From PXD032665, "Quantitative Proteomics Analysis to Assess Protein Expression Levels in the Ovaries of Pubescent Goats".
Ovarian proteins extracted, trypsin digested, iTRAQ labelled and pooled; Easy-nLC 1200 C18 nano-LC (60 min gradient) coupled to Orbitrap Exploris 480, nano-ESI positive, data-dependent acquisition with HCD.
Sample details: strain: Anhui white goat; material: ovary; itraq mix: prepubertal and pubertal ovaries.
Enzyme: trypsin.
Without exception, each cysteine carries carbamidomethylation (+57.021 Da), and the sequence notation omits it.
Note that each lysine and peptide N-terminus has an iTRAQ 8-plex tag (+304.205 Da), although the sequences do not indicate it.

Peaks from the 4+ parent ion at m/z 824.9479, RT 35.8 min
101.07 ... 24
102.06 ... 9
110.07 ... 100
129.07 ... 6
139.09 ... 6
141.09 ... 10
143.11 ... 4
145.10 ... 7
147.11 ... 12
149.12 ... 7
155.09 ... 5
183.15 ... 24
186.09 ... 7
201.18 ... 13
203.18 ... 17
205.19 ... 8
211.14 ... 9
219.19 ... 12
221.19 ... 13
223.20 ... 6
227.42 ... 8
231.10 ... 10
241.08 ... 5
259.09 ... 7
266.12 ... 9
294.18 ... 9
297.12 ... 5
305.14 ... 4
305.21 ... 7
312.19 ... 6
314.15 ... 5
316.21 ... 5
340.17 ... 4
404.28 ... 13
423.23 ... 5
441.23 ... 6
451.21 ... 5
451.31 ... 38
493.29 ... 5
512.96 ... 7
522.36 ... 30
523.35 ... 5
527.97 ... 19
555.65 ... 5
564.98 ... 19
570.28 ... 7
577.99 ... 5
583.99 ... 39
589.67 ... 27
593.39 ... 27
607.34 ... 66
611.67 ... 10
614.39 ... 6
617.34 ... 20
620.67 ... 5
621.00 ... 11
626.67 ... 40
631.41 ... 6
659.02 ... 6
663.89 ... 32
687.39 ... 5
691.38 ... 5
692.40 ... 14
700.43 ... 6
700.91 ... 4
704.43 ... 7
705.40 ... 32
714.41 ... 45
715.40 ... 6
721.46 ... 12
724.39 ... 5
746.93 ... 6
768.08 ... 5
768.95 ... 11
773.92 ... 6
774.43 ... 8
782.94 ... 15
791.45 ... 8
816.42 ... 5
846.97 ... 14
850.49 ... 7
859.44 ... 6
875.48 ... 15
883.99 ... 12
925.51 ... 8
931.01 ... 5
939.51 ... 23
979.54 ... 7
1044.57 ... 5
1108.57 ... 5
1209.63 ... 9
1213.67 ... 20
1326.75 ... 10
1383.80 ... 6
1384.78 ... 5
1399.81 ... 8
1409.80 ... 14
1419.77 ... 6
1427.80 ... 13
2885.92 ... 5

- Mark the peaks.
  y_1 451.31, y_2 522.36, y_3 593.39, y_4 721.46, y_5 850.49, y_6 979.54, y_7 1108.57, y_8 1209.63, y_10 1419.77, b_1 404.28, b_3 631.41, b_3++ 316.21, b_6++ 493.29, b_8 1213.67, b_8++ 607.34, b_9 1326.75, b_9++ 663.89, b_10 1427.80, b_10++ 714.41, b_11++ 782.94, b_12++ 846.97, b_12+++ 564.98, b_13++ 875.48, b_13+++ 583.99, b_14++ 939.51, b_14+++ 626.67, b_15+++ 659.02, b_16++ 1044.57, b_19+++ 816.42, b_20+++ 859.44, y_4-NH3 704.43, b_3-NH3 614.39, b_10-H2O 1409.80, b_10-H2O++ 705.40, b_11-H2O++ 773.92, b_11-NH3++ 774.43, b_14-NH3++ 931.01, a_10 1399.81, int PI-CO 183.15, int QG 186.09, int PI 211.14, int TE 231.10, int EE-H2O 241.08, int EE 259.09, int HQ 266.12, int PIT-H2O 294.18, int PIT 312.19, int PITE 441.23, int HQGQ 451.21, imm Q 101.07, imm E 102.06, imm H 110.07, intact tag 305.21

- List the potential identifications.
  VARPQELDLTHQGQPITEEEQAAK (prob. 99%)

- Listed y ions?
  y1, y2, y3, y4, y5, y6, y7, y8 and y10.

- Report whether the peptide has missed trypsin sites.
  Missed sites: 0.

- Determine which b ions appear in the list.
  b1, b3, b6, b8, b9, b10, b11, b12, b13, b14, b15, b16, b19 and b20.